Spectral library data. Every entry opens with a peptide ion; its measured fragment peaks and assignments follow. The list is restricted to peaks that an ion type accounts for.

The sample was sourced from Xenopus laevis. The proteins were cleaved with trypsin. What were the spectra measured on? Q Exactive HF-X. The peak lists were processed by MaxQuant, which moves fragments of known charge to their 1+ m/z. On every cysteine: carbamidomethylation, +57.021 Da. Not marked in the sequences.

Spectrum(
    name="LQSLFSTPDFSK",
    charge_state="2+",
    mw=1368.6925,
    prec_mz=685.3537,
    peaks=[(120.081, 18.1, "Imm-F"), (129.102, 11.9, "y1-H2O+"), (147.113, 14.7, "y1+"), (213.087, 14.1, "PD internal"), (225.123, 24.4, "b2-NH3+"), (242.150, 58.0, "b2+"), (311.171, 27.1, "b3-H2O+"), (329.181, 24.5, "b3+"), (381.212, 21.5, "y3+"), (593.292, 100.0, "y5+"), (694.339, 14.4, "y6+"), (781.371, 40.1, "y7+"), (928.439, 57.0, "y8+"), (1041.524, 18.9, "y9+"), (1128.554, 75.5, "y10+")]
)
Confidence: 0.99